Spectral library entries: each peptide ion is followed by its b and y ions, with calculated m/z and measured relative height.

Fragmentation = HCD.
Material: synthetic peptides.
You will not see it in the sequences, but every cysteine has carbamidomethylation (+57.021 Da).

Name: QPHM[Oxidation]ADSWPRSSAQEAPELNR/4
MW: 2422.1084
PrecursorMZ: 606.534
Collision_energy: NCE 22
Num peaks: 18
175.119 4 y1
314.674 70 y5²⁺
350.193 7 y6²⁺
402.246 4 y3
485.198 5 b8²⁺
531.289 5 y4
532.572 6 b14³⁺
575.586 18 b15³⁺
601.294 25 y11²⁺
628.341 100 y5
699.378 6 y6
727.871 6 y13²⁺
734.325 10 b13²⁺
750.340 7 b20³⁺
798.355 17 b14²⁺
828.421 7 y7
862.876 30 b15²⁺
898.394 13 b16²⁺

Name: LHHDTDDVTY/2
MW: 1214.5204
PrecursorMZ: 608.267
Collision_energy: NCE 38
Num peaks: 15
182.081 100 y1
251.150 42 b2
283.129 69 y2
302.646 3 b5²⁺
360.159 15 b6²⁺
388.209 35 b3
417.672 57 b7²⁺
467.207 5 b8²⁺
503.236 18 b4
517.731 1 b9²⁺
604.284 7 b5
719.311 15 b6
834.338 99 b7
933.406 22 b8
1034.454 1 b9

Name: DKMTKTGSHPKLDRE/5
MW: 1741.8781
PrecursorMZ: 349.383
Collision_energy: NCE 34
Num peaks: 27
148.060 5 y1
210.098 3 y3²⁺
244.129 24 b2
253.145 14 y6³⁺
266.640 2 y4²⁺
298.831 5 y7³⁺
304.162 49 y2
327.842 2 y8³⁺
330.687 17 y5²⁺
346.849 6 y9³⁺
375.170 15 b3
379.214 96 y6²⁺
380.532 6 y10³⁺
419.188 50 y3
423.230 4 y11³⁺
447.743 18 y7²⁺
456.913 2 y12³⁺
476.217 9 b4
491.259 11 y8²⁺
493.740 3 b9²⁺
519.770 52 y9²⁺
532.273 100 y4
570.294 33 y10²⁺
634.341 2 y11²⁺
660.367 57 y5
757.420 76 y6
894.479 2 y7

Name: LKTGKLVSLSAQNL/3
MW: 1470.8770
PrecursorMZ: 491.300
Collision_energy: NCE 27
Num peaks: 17
132.102 100 y1
242.186 55 b2
246.145 51 y2
343.234 6 b3
370.755 7 b7²⁺
400.255 8 b4
414.271 10 b8²⁺
470.813 18 b9²⁺
514.329 42 b10²⁺
528.350 11 b5
549.848 68 b11²⁺
613.877 70 b12²⁺
670.898 62 b13²⁺
740.503 32 b7
827.535 19 b8
940.619 17 b9
1098.688 15 b11

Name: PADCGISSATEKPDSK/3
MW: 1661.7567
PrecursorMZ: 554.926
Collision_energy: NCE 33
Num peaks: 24
147.113 27 y1
169.097 46 b2
234.145 100 y2
284.124 31 b3
402.709 13 y7²⁺
438.227 7 y8²⁺
444.155 10 b4
446.225 60 y4
481.743 9 y9²⁺
501.176 34 b5
525.259 16 y10²⁺
574.320 26 y5
610.312 12 y12²⁺
614.260 24 b6
690.327 19 y13²⁺
701.292 6 b7
703.362 16 y6
715.317 33 b14²⁺
747.841 20 y14²⁺
783.359 24 y15²⁺
804.410 44 y7
875.447 18 y8
962.479 15 y9
1049.511 33 y10

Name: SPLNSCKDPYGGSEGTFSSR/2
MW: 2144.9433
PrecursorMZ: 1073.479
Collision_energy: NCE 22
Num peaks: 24
175.119 4 y1
349.183 5 y3
412.219 5 b4
499.251 4 b5
654.321 10 y6
659.282 7 b6
783.363 4 y7
787.377 17 b7
824.357 3 y15²⁺
867.873 8 y16²⁺
870.395 4 y8
902.404 87 b8
924.894 16 y17²⁺
981.437 22 y18²⁺
984.438 10 y10
1029.963 8 y19²⁺
1162.520 10 b10
1219.541 6 b11
1244.554 100 y12
1276.563 4 b12
1359.581 22 y13
1487.676 6 y14
1492.637 7 b14
1848.782 4 y17

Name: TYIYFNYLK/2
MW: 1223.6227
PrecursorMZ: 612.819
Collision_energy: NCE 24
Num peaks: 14
147.113 3 y1
260.197 2 y2
265.118 79 b2
378.202 15 b3
423.260 1 y3
480.763 5 y7²⁺
537.303 5 y4
541.266 1 b4
562.295 3 y8²⁺
684.372 25 y5
847.435 84 y6
960.519 100 y7
965.440 1 b7
1123.582 4 y8

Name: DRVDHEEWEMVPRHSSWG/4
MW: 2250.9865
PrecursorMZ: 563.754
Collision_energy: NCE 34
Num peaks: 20
262.119 20 y2
312.148 29 b5²⁺
371.204 3 b3
376.670 45 b6²⁺
441.191 73 b7²⁺
486.231 39 b4
534.231 33 b8²⁺
560.591 8 b13³⁺
598.752 100 b9²⁺
606.278 14 b14³⁺
623.290 35 b5
635.288 13 b15³⁺
664.272 30 b10²⁺
713.806 5 b11²⁺
752.332 10 b6
826.395 30 y7
881.375 19 b7
925.464 6 y8
1067.454 5 b8
1196.497 4 b9

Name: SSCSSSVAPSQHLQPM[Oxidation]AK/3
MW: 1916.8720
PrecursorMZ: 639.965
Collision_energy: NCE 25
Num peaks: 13
147.113 12 y1
175.071 22 b2
335.102 12 b3
462.238 32 y4
576.795 100 y10²⁺
590.297 14 y5
612.314 97 y11²⁺
661.848 63 y12²⁺
705.364 81 y13²⁺
748.880 91 y14²⁺
792.396 72 y15²⁺
872.411 51 y16²⁺
1152.583 16 y10